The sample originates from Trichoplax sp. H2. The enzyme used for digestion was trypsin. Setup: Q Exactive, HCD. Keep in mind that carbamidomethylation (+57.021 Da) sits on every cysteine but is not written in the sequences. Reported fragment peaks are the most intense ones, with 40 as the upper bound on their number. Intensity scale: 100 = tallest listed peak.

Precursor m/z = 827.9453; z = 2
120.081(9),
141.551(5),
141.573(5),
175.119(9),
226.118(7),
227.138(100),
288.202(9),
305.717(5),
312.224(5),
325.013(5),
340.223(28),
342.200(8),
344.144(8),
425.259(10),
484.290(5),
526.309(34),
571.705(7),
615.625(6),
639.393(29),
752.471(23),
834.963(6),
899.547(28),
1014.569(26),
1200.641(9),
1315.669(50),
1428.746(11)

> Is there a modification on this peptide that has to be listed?
Yes, it is modified: acetylation on the N-terminus.

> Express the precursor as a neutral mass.
First m/z − 1.00728, then × 2: 1653.876 Da.

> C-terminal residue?
Arginine, written R.

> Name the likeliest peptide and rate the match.
(ac)-ALLDDADFIITHIR, almost certain, 99%

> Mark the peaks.
imm(F)	120.081
y1	175.119
b2	227.138
y2	288.202
a3	312.224
b3	340.223
int. LLD	342.200
int. LDD	344.144
y3	425.259
y4	526.309
y5	639.393
y6	752.471
y7	899.547
y8	1014.569
y10	1200.641
y11	1315.669
y12	1428.746